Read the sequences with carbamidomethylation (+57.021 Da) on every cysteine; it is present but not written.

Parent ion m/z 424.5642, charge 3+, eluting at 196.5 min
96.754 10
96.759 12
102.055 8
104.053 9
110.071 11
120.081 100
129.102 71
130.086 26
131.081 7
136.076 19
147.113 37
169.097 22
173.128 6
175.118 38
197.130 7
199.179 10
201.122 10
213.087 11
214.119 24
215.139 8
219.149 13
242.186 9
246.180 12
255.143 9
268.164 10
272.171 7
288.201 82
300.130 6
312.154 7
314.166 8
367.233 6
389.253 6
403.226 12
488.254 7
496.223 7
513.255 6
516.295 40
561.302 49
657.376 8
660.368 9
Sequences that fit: {"VNMPAVVSADLR": "99%"}
Formula: C54H94N16O17S; Error: +0.3 ppm; Explained intensity: 33%; Bond coverage: 7 of 11; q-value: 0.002; Precursor neutral mass: 1270.671 Da; Order taken from the database: V1-N2, M3-A5, S8-A9
Peak assignments: 175.118 y1, 288.201 y2, 403.226 y3, 561.302 y5, 660.368 y6, 214.119 b2, 513.255 b5, 496.223 b5-NH3, 268.164 int PAV, 367.233 int PAVV, 104.053 imm M

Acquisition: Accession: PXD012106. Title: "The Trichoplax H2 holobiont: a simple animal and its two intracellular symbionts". Sampled organism(s): Trichoplax sp. H2. Sample details: material: whole animals. Digestion was done with trypsin. The instrument was Q Exactive, and the fragmentation method was HCD.